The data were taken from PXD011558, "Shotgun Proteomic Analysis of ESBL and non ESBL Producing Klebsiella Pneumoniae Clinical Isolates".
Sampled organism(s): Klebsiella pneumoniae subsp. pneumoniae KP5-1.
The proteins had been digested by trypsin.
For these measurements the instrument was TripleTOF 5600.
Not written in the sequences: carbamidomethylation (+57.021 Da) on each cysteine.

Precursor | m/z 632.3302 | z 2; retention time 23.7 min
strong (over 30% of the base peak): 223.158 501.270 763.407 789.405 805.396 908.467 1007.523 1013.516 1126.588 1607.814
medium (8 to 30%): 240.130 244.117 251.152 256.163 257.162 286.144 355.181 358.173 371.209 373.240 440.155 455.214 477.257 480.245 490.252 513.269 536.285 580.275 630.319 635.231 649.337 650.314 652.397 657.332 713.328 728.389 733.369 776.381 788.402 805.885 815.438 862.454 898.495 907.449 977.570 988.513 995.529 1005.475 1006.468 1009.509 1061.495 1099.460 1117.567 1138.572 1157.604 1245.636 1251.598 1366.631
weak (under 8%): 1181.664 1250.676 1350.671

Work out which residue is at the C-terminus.
K (lysine).

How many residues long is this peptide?
The peptide has 12 residues.

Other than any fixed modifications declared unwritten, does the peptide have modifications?
None.

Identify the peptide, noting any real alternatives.
HIDGLNLPGAEK
Certainty: 0.99

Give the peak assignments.
y5+ 501.27, y7+ 728.39, y9+ 898.50, y10+ 1013.52, y11+ 1126.59, b2+ 251.15, b5+ 536.29, b6+ 650.31, b7+ 763.41, b10+ 988.51, b11+ 1117.57, y10-H2O+ 995.53, a2+ 223.16